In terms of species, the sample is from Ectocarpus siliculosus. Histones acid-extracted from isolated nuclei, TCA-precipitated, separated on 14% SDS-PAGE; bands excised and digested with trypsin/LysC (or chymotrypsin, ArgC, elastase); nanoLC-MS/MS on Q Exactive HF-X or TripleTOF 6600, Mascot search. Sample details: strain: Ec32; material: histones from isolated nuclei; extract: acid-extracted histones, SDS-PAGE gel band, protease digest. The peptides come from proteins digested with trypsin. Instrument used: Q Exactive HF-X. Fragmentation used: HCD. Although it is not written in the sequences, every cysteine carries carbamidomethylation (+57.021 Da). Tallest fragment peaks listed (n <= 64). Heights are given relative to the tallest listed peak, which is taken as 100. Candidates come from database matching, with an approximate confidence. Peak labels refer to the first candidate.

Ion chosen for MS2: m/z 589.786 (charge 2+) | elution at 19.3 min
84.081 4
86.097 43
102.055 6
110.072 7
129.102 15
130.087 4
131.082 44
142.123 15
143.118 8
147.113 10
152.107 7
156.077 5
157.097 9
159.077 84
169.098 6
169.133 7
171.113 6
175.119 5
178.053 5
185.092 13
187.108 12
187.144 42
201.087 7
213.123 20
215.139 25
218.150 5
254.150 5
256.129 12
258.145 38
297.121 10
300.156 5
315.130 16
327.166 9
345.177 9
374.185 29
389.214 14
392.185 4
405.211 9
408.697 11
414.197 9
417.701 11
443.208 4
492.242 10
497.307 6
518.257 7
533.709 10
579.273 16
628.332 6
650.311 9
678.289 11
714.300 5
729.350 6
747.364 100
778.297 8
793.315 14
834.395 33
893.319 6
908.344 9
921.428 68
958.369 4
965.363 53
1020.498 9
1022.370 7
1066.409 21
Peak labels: imm K-NH3 at 84.081 | y1-H2O at 129.102 | y1-NH3 at 130.087 | a2 at 131.082 | internal AV-CO at 143.118 | y1 at 147.113 | internal SP-CO at 157.097 | b2 at 159.077 | internal PA at 169.098 | internal AV at 171.113 | internal SP at 185.092 | internal VS at 187.108 | internal SPA at 256.129 | b3 at 258.145 | b4-H2O at 327.166 | b4 at 345.177 | y9++ at 374.185 | y5 at 405.211 | y10-H2O++ at 408.697 | b5-H2O at 414.197 | y10++ at 417.701 | y6 at 492.242 | y7 at 579.273 | y8 at 650.311 | y9-H2O at 729.350 | y9 at 747.364 | y10 at 834.395 | y11 at 921.428 | y12 at 1020.498
Top hit: SAVSSPASSGGGSK
Est. probability: 99%
Mods: none; Molecular formula: C46H79N15O21; Calculated monoisotopic mass: 1177.5575 Da; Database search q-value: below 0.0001; From protein: Uncharacterized protein (Esi_0048_0112, D7G2R1); Taxon: Ectocarpus siliculosus; Observed mass: 1177.557 Da; Residues the ladder does not order: S1-A2, G10-S13
Looks chimeric with: LTGDDCEGNAK (2+), giving b2 at 215.139 | y2 at 218.150 | y4 at 389.214 | y5 at 518.257 | y6 at 678.289 | y7 at 793.315 | y8 at 908.344 | y9 at 965.363 | y10 at 1066.409